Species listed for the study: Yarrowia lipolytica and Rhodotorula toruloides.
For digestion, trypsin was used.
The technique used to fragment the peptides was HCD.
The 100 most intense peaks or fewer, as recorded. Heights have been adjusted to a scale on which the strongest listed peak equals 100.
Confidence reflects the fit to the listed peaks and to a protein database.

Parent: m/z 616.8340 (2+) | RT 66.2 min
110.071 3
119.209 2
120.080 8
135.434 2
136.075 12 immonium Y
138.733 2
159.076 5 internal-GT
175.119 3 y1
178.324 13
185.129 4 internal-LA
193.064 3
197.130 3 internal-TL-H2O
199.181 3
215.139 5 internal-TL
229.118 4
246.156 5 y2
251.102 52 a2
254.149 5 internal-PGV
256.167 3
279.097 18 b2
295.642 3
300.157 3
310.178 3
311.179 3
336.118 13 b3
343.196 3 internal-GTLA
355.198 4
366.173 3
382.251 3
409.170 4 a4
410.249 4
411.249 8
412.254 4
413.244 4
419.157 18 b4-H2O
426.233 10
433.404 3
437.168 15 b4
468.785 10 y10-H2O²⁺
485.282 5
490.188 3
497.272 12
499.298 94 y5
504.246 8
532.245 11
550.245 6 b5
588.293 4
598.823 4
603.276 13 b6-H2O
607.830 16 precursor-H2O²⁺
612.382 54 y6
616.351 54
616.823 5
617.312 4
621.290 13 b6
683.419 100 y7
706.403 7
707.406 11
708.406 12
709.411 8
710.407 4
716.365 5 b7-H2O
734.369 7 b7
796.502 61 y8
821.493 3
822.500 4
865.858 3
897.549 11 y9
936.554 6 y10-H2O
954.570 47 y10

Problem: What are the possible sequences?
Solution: DYGTLALPGVAR (almost certain)